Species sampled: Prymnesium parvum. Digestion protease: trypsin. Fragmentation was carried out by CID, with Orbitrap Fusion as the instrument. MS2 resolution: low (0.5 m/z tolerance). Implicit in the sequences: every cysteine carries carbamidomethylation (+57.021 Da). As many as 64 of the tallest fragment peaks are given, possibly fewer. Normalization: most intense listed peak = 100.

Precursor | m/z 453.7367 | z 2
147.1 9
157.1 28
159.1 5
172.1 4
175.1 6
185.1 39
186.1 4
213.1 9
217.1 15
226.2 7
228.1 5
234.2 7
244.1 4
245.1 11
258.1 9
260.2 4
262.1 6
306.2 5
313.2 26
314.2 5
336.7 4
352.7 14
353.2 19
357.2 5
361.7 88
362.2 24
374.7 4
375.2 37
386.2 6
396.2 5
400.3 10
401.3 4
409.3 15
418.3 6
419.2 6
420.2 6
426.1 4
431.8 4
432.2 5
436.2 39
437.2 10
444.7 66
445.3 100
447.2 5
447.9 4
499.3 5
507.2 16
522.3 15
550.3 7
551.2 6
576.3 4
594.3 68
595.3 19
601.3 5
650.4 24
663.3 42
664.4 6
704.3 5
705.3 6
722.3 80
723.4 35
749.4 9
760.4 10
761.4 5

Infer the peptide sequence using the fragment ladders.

Precursor: m/z 453.7367; charge: 2+; neutral mass: 905.459 Da.

Beginning at water plus a proton (19.018), read the y ions from the C-terminus:
y1 147.1: +128.1 = K/Q
y2 260.2: +113.1 = L/I
y3 420.2: +160.0 = C(+57.02)
y4 507.2: +87.0 = S
y5 594.3: +87.1 = S
y6 722.3: +128.0 = K/Q
The whole peptide (MH+) lies 184.2 above the last y ion, matching maybe A + L/I, or P + S; order not shown

From a start of one proton (1.007), the b ions read from the N-terminal end:
b2 185.1: +184.1 = maybe A + L/I, or P + S; order not shown
b3 313.2: +128.1 = K/Q
b4 400.3: +87.1 = S
b 760.4: +360.1 = an unassigned stretch
(MH+ - H2O) less the final b ion: 128.1 = K/Q

That gives <184.1>(K/Q)SSCL(K/Q); these steps do not settle the rest. L = Leu or Ile.

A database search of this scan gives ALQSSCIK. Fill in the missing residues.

AL weighs 184.121, for the gap of 184.1.
Total: 905.464 Da calculated, 905.459 Da from the precursor.

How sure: 0.99
Fragment ions:
147.1	y1
260.2	y2
420.2	y3
507.2	y4
594.3	y5
722.3	y6
361.7	y6^2
418.3	y7^2
185.1	b2
313.2	b3
400.3	b4
760.4	b7
245.1	y4-18^2
576.3	y5-18
704.3	y6-18
705.3	y6-17
352.7	y6-18^2
409.3	y7-18^2
157.1	a2
444.7	precursor-18^2
595.3	y5 13C
723.4	y6 13C
761.4	b7 13C